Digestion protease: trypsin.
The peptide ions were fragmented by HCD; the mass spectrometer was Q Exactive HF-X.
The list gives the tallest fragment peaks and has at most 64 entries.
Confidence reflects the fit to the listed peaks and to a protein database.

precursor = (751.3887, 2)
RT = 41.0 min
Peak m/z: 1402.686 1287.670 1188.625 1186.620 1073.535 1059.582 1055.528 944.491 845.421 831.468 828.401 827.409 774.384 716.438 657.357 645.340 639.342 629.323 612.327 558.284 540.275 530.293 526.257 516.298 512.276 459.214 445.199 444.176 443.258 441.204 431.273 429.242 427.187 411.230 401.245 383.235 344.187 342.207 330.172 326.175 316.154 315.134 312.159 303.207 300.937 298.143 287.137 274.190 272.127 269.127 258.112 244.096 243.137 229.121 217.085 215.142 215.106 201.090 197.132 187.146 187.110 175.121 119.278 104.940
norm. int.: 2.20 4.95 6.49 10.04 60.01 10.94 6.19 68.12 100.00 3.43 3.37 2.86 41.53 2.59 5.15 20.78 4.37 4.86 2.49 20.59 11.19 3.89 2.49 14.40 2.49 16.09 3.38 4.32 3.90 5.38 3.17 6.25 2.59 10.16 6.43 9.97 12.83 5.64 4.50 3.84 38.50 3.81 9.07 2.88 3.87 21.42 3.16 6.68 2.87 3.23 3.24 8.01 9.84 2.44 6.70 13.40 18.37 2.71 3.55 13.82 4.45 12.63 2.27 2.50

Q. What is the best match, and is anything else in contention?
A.
1. VDTLEVAEENQVR (confidence 99%)

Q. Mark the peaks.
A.
175.121,y1
274.190,y2
516.298,y4
645.340,y5
774.384,y6
845.421,y7
944.491,y8
1073.535,y9
1186.620,y10
1287.670,y11
1402.686,y12
215.106,b2
316.154,b3
429.242,b4
558.284,b5
657.357,b6
827.409,y7-H2O
828.401,y7-NH3
1055.528,y9-H2O
298.143,b3-H2O
411.230,b4-H2O
540.275,b5-H2O
639.342,b6-H2O
187.110,a2
401.245,a4
187.146,int(TL-CO)
197.132,int(TL-H2O)
201.090,int(AE)
215.142,int(TL)
217.085,int(DT)
229.121,int(EV)
243.137,int(LE)
244.096,int(EN)
312.159,int(DTL-H2O)
326.175,int(TLE-H2O)
330.172,int(DTL)
342.207,int(LEV)
344.187,int(TLE)
443.258,int(TLEV)
444.176,int(AEEN)
459.214,int(DTLE)